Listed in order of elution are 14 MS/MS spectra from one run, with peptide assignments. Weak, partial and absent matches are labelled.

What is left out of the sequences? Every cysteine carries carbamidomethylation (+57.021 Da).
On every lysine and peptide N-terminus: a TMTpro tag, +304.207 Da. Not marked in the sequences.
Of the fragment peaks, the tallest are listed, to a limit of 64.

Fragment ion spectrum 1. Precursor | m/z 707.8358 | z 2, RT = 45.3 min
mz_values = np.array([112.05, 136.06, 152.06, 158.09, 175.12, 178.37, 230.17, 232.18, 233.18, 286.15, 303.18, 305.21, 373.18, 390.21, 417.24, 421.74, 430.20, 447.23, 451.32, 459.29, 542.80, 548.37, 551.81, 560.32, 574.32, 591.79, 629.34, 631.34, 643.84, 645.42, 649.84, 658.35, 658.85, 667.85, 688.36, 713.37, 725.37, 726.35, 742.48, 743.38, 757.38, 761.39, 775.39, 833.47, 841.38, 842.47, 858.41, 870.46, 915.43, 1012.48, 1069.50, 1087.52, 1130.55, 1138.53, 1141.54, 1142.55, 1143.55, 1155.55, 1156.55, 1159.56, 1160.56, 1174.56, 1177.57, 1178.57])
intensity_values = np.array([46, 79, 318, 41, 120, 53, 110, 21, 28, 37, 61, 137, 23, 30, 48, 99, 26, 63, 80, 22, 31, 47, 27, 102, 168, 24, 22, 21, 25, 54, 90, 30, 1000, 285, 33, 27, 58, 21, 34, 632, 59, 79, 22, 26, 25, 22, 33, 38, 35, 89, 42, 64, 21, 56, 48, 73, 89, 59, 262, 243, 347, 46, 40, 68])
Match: PGDGGS[+79.9663]LGSGAR, probability 0.99
Precursor error: -0.3 ppm | Bond coverage: 9 of 11 | Order taken from the database: P1-G2, G10-A11
Ion assignments: 658.85 [precursor-H3PO4^2], 743.38 [y(9)-H3PO4], 574.32 [b(3)], 305.21 [cleaved tag], 175.12 [y(1)], 560.32 [y(6)], 447.23 [y(5)], 303.18 [y(3)], 757.38 [b(6)-H3PO4], 158.09 [y(1)-NH3], 870.46 [b(7)-H3PO4], 286.15 [y(3)-NH3], 915.43 [y(11)-H3PO4], 688.36 [b(5)], 858.41 [y(10)-H3PO4], 390.21 [y(4)], 430.20 [y(5)-NH3], 373.18 [y(4)-NH3], 629.34 [y(7)-H3PO4], 459.29 [b(2)], 631.34 [b(4)]

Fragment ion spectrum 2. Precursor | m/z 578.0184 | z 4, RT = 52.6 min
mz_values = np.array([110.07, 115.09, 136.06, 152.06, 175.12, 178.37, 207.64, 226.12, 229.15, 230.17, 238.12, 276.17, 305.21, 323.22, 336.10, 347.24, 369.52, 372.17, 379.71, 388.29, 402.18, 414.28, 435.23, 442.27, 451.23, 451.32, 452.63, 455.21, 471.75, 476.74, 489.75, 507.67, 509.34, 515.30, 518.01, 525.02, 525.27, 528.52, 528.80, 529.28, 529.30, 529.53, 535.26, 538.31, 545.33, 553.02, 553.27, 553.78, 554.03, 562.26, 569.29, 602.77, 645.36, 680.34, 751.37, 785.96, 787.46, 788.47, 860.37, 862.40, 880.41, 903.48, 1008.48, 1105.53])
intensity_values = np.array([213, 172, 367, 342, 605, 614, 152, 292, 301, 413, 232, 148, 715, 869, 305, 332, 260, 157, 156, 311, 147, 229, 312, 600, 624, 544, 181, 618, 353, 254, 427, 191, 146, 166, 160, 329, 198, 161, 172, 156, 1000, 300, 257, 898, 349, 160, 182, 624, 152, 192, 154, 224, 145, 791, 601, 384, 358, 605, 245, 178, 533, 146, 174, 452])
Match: PGT[+79.9663]PSDHQPQEATQFER, probability 0.65; alternatively PGTPS[+79.9663]DHQPQEATQFER, probability 0.30
The fragments leave the site open.
Ion assignments for the leading candidate: 680.34 [y(5)], 305.21 [cleaved tag], 451.23 [y(3)], 553.78 [b(8)-H3PO4^2], 175.12 [y(1)], 751.37 [y(6)], 880.41 [y(7)], 1105.53 [y(9)], 489.75 [b(7)-H3PO4^2], 336.10 [int GT[+79.9663]P], 226.12 [y(3)^2], 602.77 [b(8)^2], 110.07 [imm. H], 562.26 [y(4)-NH3], 553.27 [y(9)^2], 862.40 [y(7)-H2O], 1008.48 [y(8)]

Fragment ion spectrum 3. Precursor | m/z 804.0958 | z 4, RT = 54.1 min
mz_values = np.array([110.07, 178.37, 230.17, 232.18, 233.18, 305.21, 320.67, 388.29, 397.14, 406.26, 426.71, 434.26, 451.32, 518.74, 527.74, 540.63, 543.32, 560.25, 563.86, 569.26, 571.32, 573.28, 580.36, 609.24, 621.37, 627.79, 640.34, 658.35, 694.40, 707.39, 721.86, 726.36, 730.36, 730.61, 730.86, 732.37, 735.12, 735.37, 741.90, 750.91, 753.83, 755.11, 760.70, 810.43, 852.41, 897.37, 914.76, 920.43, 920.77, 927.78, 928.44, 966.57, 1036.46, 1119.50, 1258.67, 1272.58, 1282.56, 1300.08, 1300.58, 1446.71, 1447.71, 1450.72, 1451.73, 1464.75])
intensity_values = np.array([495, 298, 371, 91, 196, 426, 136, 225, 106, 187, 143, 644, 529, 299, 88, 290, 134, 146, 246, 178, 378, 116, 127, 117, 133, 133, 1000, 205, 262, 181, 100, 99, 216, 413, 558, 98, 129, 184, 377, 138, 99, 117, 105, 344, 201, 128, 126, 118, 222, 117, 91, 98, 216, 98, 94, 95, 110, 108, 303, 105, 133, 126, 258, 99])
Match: EHS[+79.9663]PDSDT[+79.9663]YHS[+79.9663]GDDKNEK, probability 0.65; alternatively EHS[+79.9663]PDSDTY[+79.9663]HS[+79.9663]GDDKNEK, probability 0.15; alternatively EHS[+79.9663]PDS[+79.9663]DTYHS[+79.9663]GDDKNEK, probability 0.10
The fragments leave the site open.
Ion assignments for the leading candidate: 640.34 [b(3)-H3PO4], 434.26 [b(1)], 451.32 [y(1)], 110.07 [imm. H], 305.21 [cleaved tag], 571.32 [b(2)], 741.90 [y(8)-H3PO4^2], 810.43 [y(9)-H3PO4^2], 694.40 [y(3)], 563.86 [y(4)^2], 852.41 [b(5)-H3PO4], 406.26 [a(1)], 707.39 [y(7)^2], 426.71 [b(5)-H3PO4^2], 320.67 [b(3)-H3PO4^2], 543.32 [a(2)], 621.37 [y(5)^2], 580.36 [y(2)], 573.28 [y(9)^3], 527.74 [b(7)-H3PO4^2]

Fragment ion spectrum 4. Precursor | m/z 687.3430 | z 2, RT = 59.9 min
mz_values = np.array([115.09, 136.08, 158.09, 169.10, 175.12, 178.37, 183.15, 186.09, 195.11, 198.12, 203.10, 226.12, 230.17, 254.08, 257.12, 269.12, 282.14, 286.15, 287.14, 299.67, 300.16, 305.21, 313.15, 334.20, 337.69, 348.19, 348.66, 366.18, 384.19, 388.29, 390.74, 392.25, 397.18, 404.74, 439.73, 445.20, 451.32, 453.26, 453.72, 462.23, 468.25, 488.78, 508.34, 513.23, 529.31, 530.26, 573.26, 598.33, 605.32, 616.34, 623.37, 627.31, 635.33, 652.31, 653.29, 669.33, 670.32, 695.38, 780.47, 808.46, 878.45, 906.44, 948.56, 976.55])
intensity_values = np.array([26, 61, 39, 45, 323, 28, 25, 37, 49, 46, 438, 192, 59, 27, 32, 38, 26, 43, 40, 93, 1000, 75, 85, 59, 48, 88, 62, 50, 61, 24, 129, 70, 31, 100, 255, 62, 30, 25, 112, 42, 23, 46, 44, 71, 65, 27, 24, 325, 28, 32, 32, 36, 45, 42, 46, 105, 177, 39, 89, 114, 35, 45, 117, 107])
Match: SHS[+79.9663]PLPAPPS, probability 0.99
Precursor error: +0.1 ppm | Bond coverage: 5 of 9 | Order taken from the database: S3-L5, P6-A7, P9-S10
Ion assignments: 300.16 [y(3)], 203.10 [y(2)], 598.33 [b(3)-H3PO4], 808.46 [b(5)-H3PO4], 453.72 [b(5)^2], 976.55 [b(7)-H3PO4], 404.74 [b(5)-H3PO4^2], 305.21 [cleaved tag], 392.25 [b(1)], 529.31 [b(2)], 195.11 [int PP], 488.78 [b(7)-H3PO4^2], 906.44 [b(5)], 169.10 [int PA], 695.38 [b(4)-H3PO4], 878.45 [a(5)], 282.14 [y(3)-H2O], 453.26 [b(6)-H3PO4^2], 468.25 [y(5)]

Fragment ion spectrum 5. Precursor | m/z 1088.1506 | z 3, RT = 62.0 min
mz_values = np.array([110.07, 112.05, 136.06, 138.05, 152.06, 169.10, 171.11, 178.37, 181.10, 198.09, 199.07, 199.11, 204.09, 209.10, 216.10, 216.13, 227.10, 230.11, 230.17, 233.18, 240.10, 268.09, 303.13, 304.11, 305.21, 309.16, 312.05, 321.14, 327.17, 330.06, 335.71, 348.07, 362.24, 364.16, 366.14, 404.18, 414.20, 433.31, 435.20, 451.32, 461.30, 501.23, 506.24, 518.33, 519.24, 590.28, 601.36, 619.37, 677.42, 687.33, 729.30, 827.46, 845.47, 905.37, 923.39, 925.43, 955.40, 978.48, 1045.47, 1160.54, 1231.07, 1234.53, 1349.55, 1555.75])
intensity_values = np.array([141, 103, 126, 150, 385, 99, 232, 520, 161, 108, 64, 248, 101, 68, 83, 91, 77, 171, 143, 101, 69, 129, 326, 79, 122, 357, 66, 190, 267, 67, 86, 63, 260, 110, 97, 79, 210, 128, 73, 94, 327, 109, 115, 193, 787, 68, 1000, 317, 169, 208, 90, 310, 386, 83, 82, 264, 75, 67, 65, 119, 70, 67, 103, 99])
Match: GVGTPEPT[+79.9663]NSAEEPEHAAN[+0.9840]GSASPAPTQSS, probability 0.85
Precursor error: +0.9 ppm | Bond coverage: 9 of 29 | Order taken from the database: P5-E6, P7-S23, P26-T27, Q28-S30
Ion assignments: 601.36 [b(4)-H2O], 519.24 [y(5)], 845.47 [b(6)], 309.16 [int PTQ-H2O], 461.30 [b(2)], 303.13 [y(3)-H2O], 619.37 [b(4)], 827.46 [b(6)-H2O], 327.17 [int PTQ], 362.24 [b(1)], 199.11 [int TP], 171.11 [int TP-CO], 414.20 [int PTQS], 687.33 [y(7)], 518.33 [b(3)], 321.14 [y(3)], 230.11 [int TQ], 181.10 [int TP-H2O], 110.07 [imm. H], 433.31 [a(2)], 305.21 [cleaved tag], 1160.54 [b(21)-H3PO4^2], 506.24 [int PEHAA], 364.16 [int PEH], 501.23 [y(5)-H2O], 198.09 [int QS-H2O], 169.10 [int PA], 1555.75 [b(13)-H3PO4], 216.10 [int QS], 404.18 [y(4)-H2O], 304.11 [y(3)-NH3], 227.10 [int PE], 435.20 [int PEHA], 590.28 [y(6)], 209.10 [int HA]

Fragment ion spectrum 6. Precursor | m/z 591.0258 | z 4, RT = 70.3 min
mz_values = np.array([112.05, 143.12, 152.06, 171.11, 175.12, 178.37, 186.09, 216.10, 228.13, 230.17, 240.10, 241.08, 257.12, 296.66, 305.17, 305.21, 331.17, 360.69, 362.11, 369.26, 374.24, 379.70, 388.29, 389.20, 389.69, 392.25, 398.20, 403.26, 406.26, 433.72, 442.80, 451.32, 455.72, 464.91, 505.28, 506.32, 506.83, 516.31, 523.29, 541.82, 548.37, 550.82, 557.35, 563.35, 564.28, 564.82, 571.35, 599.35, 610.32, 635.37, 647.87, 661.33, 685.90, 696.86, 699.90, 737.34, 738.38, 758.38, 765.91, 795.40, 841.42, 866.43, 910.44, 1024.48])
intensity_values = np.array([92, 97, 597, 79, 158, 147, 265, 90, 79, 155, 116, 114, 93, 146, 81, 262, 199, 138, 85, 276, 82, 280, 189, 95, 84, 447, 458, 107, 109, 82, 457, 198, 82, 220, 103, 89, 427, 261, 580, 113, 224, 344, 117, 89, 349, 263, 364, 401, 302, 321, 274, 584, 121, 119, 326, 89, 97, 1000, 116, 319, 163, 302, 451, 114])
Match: SMSQGAVANANST[+79.9663]PPPYER, probability 0.90; alternatively SMSQGAVANANS[+79.9663]TPPPYER, probability 0.10
The fragments leave the site open.
Precursor error: -2.2 ppm | Bond coverage: 10 of 18 | Order taken from the database: V7-T13, P16-E18
Ion assignments for the leading candidate: 758.38 [y(6)], 661.33 [y(5)], 523.29 [b(2)], 392.25 [b(1)], 564.28 [y(4)], 795.40 [b(5)], 866.43 [b(6)], 610.32 [b(3)], 379.70 [y(6)^2], 305.21 [cleaved tag], 331.17 [y(5)^2], 841.42 [y(7)-H3PO4], 175.12 [y(1)], 505.28 [b(2)-H2O], 738.38 [b(4)], 257.12 [int QGA], 228.13 [int GAV]

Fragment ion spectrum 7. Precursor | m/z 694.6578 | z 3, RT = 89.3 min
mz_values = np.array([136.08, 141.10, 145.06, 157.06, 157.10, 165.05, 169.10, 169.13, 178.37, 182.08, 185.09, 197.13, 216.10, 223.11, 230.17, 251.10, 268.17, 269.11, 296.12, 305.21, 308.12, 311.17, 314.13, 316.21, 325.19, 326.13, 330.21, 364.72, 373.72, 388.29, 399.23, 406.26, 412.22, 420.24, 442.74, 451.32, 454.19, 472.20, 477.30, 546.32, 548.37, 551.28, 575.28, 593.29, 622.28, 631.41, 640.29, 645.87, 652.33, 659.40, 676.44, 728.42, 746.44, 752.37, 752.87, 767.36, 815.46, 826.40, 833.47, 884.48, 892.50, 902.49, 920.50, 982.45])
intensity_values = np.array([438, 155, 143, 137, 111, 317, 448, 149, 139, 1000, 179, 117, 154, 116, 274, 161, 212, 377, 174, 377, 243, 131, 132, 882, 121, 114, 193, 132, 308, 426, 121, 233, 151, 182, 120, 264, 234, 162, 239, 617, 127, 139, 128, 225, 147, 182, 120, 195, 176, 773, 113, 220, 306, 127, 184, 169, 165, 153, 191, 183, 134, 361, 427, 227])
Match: TAS[+79.9663]ISSSPSEGTPAVGSY, probability 0.98
Precursor error: -0.5 ppm | Bond coverage: 6 of 17 | Order taken from the database: S3-T12, P13-V15
Ion assignments: 182.08 [y(1)], 659.40 [b(4)-H3PO4], 546.32 [b(3)-H3PO4], 136.08 [imm. Y], 920.50 [b(7)-H3PO4], 269.11 [y(2)], 305.21 [cleaved tag], 746.44 [b(5)-H3PO4], 308.12 [y(3)-H2O], 477.30 [b(2)], 406.26 [b(1)], 593.29 [y(6)], 268.17 [int PAV], 833.47 [b(6)-H3PO4], 296.12 [int PSE-H2O], 472.20 [int PSEGT], 251.10 [y(2)-H2O], 826.40 [b(5)-H2O], 412.22 [int PAVGS], 314.13 [int PSE], 575.28 [y(6)-H2O], 325.19 [int PAVG], 326.13 [y(3)]

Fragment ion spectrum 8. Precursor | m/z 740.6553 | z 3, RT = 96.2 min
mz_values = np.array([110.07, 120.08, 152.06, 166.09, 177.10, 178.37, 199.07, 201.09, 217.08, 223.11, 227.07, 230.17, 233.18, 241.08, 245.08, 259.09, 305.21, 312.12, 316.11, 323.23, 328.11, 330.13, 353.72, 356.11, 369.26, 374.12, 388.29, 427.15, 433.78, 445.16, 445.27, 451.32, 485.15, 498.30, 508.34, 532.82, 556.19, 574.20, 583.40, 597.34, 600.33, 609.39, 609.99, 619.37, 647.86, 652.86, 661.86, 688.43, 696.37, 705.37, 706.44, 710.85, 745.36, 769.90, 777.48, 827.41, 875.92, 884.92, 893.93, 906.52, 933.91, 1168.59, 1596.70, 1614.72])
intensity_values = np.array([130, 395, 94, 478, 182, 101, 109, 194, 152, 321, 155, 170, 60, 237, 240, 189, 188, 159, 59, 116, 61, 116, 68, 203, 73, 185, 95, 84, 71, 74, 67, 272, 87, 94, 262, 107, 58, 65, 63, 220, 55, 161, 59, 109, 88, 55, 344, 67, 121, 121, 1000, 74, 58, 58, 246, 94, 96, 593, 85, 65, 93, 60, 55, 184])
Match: KEES[+79.9663]EESEDDMGF, probability 0.99
Precursor error: -1.5 ppm | Bond coverage: 7 of 12 | Order taken from the database: S4-E6, S7-D10
Ion assignments: 884.92 [b(10)-H3PO4^2], 166.09 [y(1)], 120.08 [imm. F], 661.86 [b(6)-H3PO4^2], 223.11 [y(2)], 597.34 [b(5)-H3PO4^2], 305.21 [cleaved tag], 705.37 [b(7)-H3PO4^2], 532.82 [b(4)-H3PO4^2], 498.30 [b(3)^2], 827.41 [b(9)-H3PO4^2], 933.91 [b(10)^2], 710.85 [b(6)^2], 369.26 [b(1)^2], 433.78 [b(2)^2], 769.90 [b(8)-H3PO4^2], 745.36 [b(7)-H2O^2]

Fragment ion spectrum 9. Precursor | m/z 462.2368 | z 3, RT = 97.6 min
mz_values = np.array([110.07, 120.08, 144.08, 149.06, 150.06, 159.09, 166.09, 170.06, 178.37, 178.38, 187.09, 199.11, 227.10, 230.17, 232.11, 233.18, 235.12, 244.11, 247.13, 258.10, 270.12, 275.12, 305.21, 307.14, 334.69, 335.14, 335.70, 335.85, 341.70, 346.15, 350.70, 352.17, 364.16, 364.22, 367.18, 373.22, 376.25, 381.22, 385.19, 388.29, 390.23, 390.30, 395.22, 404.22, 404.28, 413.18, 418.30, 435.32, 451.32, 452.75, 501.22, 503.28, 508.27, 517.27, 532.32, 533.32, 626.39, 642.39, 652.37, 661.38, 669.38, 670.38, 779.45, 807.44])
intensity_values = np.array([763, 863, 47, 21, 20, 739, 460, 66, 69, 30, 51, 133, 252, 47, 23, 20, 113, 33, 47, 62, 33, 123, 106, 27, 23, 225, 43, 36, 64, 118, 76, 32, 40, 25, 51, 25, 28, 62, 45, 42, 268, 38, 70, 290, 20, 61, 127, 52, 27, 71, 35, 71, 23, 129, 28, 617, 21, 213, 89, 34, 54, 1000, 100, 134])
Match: LDHHPEWF, probability 0.99
Precursor error: -0.8 ppm | Bond coverage: 7 of 7 | Order taken from the database: none
Ion assignments: 670.38 [b(3)], 120.08 [imm. F], 110.07 [imm. H], 159.09 [imm. W], 533.32 [b(2)], 166.09 [y(1)], 404.22 [b(4)^2], 227.10 [int PE], 642.39 [a(3)], 807.44 [b(4)], 199.11 [int PE-CO], 517.27 [b(6)^2], 418.30 [b(1)], 275.12 [int HH], 346.15 [int HPE-H2O], 235.12 [int HP], 305.21 [cleaved tag], 779.45 [a(4)], 652.37 [b(3)-H2O], 452.75 [b(5)^2], 395.22 [b(4)-H2O^2], 413.18 [int PEW], 247.13 [int HH-CO], 335.70 [b(3)^2], 364.16 [int HPE], 390.30 [a(1)], 501.22 [int HHPE], 352.17 [y(2)], 508.27 [b(6)-H2O^2]

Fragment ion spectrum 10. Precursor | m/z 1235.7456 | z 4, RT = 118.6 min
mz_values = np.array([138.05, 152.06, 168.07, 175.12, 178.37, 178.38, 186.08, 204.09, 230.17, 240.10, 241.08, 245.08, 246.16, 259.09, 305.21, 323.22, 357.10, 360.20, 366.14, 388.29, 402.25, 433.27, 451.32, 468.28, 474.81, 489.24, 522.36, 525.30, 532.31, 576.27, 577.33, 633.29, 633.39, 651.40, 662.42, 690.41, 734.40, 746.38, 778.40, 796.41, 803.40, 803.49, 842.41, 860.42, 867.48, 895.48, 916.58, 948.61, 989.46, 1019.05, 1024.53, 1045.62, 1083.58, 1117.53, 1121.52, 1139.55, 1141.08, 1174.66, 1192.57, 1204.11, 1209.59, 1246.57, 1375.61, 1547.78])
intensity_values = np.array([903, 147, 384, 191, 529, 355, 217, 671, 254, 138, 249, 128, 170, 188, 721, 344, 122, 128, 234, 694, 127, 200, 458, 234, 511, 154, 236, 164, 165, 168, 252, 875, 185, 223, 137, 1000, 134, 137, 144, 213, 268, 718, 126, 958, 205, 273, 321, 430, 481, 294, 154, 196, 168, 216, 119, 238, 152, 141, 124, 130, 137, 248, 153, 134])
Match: QSGLLLEEEEDGKEDS[+79.9663]GGS[+79.9663]S[+79.9663]S[+79.9663]EEDEEEQEGGLGSENAR, probability 0.90
Precursor error: -0.2 ppm | Bond coverage: 24 of 37 | Order taken from the database: S2-G3, E9-D11, G12-K13, S16-E25
Ion assignments: 690.41 [b(4)], 860.42 [y(9)], 633.29 [y(6)], 305.21 [cleaved tag], 803.49 [b(5)], 989.46 [y(10)], 916.58 [b(6)], 1019.05 [b(13)^2], 803.40 [y(8)], 577.33 [b(3)], 241.08 [int EE-H2O], 1246.57 [y(12)], 1117.53 [y(11)], 433.27 [b(1)], 1045.62 [b(7)], 175.12 [y(1)], 259.09 [int EE], 246.16 [y(2)], 576.27 [y(5)], 1083.58 [b(14)^2], 489.24 [y(4)], 1375.61 [y(13)], 1141.08 [b(15)^2], 1174.66 [b(8)], 662.42 [a(4)], 746.38 [y(7)], 1547.78 [b(11)], 734.40 [int EDGK], 1204.11 [b(17)-H3PO4^2], 360.20 [y(3)], 245.08 [int ED], 842.41 [y(9)-H2O]

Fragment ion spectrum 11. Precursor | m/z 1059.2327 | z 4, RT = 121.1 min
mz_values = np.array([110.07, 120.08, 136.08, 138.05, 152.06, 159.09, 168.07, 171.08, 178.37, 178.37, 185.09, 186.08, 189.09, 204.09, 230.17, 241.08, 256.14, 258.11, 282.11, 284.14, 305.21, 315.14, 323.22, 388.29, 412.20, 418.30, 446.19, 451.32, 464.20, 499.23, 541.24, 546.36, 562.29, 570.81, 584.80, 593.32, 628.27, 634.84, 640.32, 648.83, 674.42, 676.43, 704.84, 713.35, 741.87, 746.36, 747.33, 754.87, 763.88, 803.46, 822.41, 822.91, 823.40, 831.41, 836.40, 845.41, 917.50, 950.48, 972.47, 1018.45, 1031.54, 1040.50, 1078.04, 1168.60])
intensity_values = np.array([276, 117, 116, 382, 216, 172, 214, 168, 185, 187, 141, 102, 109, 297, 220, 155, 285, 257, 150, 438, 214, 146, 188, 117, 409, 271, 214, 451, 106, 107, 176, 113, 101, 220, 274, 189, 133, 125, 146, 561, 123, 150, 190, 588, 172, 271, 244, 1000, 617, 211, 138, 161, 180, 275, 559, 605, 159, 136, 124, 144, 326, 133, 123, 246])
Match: LQQENNHQETYPLSVS[+79.9663]PVENNHCLPSSPWQEST, probability 0.70; alternatively LQQENNHQETYPLS[+79.9663]VSPVENNHCLPSSPWQEST, probability 0.20
The fragments leave the site open.
Ion assignments for the leading candidate: 754.87 [b(10)-H2O^2], 763.88 [b(10)^2], 845.41 [b(11)^2], 713.35 [b(9)^2], 648.83 [b(8)^2], 836.40 [b(11)-H2O^2], 284.14 [int PW], 412.20 [int PWQ], 1031.54 [b(6)], 256.14 [int PW-CO], 110.07 [imm. H], 584.80 [b(7)^2], 418.30 [b(1)], 258.11 [int QE], 1168.60 [b(7)], 747.33 [y(6)], 446.19 [y(4)-H2O], 305.21 [cleaved tag], 803.46 [b(4)], 704.84 [b(9)-NH3^2], 541.24 [int PWQE], 159.09 [imm. W], 917.50 [b(5)], 315.14 [int WQ], 640.32 [b(8)-NH3^2], 1018.45 [y(9)], 185.09 [int PS], 950.48 [b(13)^2], 628.27 [int PWQES], 674.42 [b(3)], 1078.04 [b(16)-H3PO4^2], 136.08 [imm. Y], 546.36 [b(2)], 189.09 [y(2)-H2O], 499.23 [int SPWQ], 464.20 [y(4)]

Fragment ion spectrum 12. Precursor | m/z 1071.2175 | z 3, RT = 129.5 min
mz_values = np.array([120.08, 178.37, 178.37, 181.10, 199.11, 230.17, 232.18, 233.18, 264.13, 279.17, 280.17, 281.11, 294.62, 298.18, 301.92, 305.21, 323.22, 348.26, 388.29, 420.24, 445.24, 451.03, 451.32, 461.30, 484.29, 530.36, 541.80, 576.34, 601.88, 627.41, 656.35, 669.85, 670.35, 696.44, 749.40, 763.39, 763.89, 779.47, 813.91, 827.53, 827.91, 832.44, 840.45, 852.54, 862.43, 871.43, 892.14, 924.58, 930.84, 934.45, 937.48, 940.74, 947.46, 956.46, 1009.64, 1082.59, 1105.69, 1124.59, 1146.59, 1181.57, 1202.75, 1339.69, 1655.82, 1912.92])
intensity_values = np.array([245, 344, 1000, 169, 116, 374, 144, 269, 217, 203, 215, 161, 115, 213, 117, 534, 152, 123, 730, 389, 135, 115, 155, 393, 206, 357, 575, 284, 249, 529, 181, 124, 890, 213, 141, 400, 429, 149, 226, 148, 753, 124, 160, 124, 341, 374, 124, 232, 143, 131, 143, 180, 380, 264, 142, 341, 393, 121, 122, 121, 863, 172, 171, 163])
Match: DKDDQEWESTS[+79.9663]PPKPTVFI, probability 0.70; alternatively DKDDQEWES[+79.9663]TSPPKPTVFI, probability 0.20; alternatively DKDDQEWEST[+79.9663]SPPKPTVFI, probability 0.10
The fragments leave the site open.
Ion assignments for the leading candidate: 670.35 [b(6)^2], 1202.75 [y(8)], 827.91 [b(8)^2], 541.80 [b(4)^2], 305.21 [cleaved tag], 627.41 [int PPK], 763.89 [b(7)^2+i], 763.39 [b(7)^2], 1105.69 [y(7)], 420.24 [b(1)], 871.43 [b(9)^2], 862.43 [b(9)-H2O^2], 1082.59 [b(4)], 576.34 [y(5)], 956.46 [b(11)-H3PO4^2], 601.88 [y(8)^2], 120.08 [imm. F], 924.58 [int PPKPTV], 280.17 [int PTV-H2O], 298.18 [int PTV], 484.29 [b(3)^2], 279.17 [y(2)], 1339.69 [b(6)], 827.53 [int PKPTV], 445.24 [int PTVF], 852.54 [b(2)]

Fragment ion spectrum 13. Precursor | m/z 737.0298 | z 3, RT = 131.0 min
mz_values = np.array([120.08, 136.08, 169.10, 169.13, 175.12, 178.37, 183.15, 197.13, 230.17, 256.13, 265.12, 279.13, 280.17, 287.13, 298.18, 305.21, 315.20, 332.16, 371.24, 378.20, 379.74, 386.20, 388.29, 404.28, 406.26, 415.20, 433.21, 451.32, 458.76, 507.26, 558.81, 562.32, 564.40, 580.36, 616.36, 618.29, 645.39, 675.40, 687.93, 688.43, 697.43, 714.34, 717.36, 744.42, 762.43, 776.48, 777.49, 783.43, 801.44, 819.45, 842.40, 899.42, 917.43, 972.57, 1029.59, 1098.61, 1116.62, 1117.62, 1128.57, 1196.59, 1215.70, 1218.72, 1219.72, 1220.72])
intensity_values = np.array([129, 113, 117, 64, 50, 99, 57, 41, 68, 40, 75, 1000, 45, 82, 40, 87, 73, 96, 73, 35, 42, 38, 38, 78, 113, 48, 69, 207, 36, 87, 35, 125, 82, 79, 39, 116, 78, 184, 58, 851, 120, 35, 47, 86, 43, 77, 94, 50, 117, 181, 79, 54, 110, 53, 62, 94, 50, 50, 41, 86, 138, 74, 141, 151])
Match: TSS[+79.9663]ISGPLSPAYTGQVPY, probability 0.60; alternatively TS[+79.9663]SISGPLSPAYTGQVPY, probability 0.35; alternatively TSSIS[+79.9663]GPLSPAYTGQVPY, probability 0.05
The fragments leave the site open.
Ion assignments for the leading candidate: 279.13 [y(2)], 675.40 [b(4)-H3PO4], 819.45 [b(6)-H3PO4], 562.32 [b(3)-H3PO4], 618.29 [int PAYTGQ], 136.08 [imm. Y], 406.26 [b(1)], 917.43 [b(6)], 332.16 [int PAY], 305.21 [cleaved tag], 1196.59 [b(9)-H2O], 287.13 [int TGQ], 842.40 [b(5)-H2O], 433.21 [int PAYT], 1029.59 [b(8)-H3PO4], 899.42 [b(6)-H2O], 1117.62 [b(9)-H3PO4+i], 1116.62 [b(9)-H3PO4], 280.17 [int PLS-H2O], 762.43 [b(5)-H3PO4], 298.18 [int PLS], 256.13 [int SPA], 386.20 [int TGQV], 378.20 [y(3)]

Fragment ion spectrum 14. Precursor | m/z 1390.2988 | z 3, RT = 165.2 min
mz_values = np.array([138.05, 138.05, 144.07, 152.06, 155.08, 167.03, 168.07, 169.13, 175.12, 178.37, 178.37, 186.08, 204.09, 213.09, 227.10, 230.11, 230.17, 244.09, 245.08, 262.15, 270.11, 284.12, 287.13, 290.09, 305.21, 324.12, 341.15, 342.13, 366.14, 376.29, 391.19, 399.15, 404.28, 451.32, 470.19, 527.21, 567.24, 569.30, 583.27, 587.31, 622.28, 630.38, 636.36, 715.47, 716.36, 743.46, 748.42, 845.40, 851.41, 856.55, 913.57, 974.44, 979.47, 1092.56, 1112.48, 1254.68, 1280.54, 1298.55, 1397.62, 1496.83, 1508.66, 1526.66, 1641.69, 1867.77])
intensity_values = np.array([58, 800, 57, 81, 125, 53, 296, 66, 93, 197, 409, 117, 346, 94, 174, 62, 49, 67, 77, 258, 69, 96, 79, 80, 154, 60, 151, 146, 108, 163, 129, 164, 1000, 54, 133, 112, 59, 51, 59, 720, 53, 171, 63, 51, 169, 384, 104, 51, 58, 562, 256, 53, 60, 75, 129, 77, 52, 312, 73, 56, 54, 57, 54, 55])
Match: VPELLGPEDQLVLGPDQPEDEVGES[+79.9663]S[+79.9663]EEEPVESR via the M+1 peak, probability 0.90
Bond coverage: 13 of 33 | Order taken from the database: P2-E3, P7-D9, Q10-S26, P30-V31
Ion assignments: 404.28 [b(1)], 587.31 [y(5)], 856.55 [b(5)], 743.46 [b(4)], 262.15 [y(2)], 913.57 [b(6)], 227.10 [int PE], 630.38 [b(3)], 716.36 [y(6)], 399.15 [int GPED], 376.29 [a(1)], 305.21 [cleaved tag], 341.15 [int PDQ], 342.13 [int PED], 470.19 [int PEDQ], 391.19 [y(3)], 155.08 [int GP], 284.12 [int GPE], 213.09 [int PD], 175.12 [y(1)], 1254.68 [b(9)], 245.08 [int ED], 270.11 [int GPD], 244.09 [int DQ], 324.12 [int PED-H2O], 583.27 [int PEDQL], 567.24 [int PDQPE], 974.44 [y(8)], 715.47 [a(4)], 569.30 [y(5)-H2O], 845.40 [y(7)]

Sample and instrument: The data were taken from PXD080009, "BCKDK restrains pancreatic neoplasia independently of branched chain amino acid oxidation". The biological material was derived from Mus musculus. Conditions of this sample: material: pancreas tissue; extract: phosphopeptide enrichment (Fe-NTA). Cleavage enzyme: trypsin. MS/MS on Orbitrap Fusion Lumos, fragmentation by HCD.